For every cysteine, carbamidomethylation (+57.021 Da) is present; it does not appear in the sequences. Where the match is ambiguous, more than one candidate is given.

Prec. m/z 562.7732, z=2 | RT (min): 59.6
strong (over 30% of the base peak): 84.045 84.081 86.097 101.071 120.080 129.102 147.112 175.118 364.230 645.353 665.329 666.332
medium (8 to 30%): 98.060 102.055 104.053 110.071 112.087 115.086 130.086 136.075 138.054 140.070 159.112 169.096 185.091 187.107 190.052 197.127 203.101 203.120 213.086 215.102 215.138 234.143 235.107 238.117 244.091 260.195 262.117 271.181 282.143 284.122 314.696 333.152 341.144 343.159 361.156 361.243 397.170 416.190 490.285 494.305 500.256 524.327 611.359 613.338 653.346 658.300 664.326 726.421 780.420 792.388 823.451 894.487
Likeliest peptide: GGFAM[+15.9949]PSSNIK
ID confidence: high, 99%
PTMs: oxidation on M5
Theoretical neutral mass: 1123.5332 Da
Precursor mass error: -1.2 ppm
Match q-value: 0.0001
Protein: AHNAK nucleoprotein (AHNAK, A0A671VWS5)
Species: Sparus aurata
Neutral mass: 1123.532 Da
Residues the ladder does not order: G1-F3, P6-N9
Ions assigned:
84.081,immonium K-NH3
86.097,immonium L/I
104.053,immonium M
120.080,immonium F
129.102,y1-H2O
130.086,y1-NH3
147.112,y1
260.195,y2
262.117,b3
333.152,b4
416.190,b5-CH4SO
645.353,y6
792.388,y7

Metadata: Sample organism: Sparus aurata. Recorded for this sample: material: skin mucus; treatment: hypoxia. Digestion was done with trypsin. Tandem mass spectra were obtained on Q Exactive.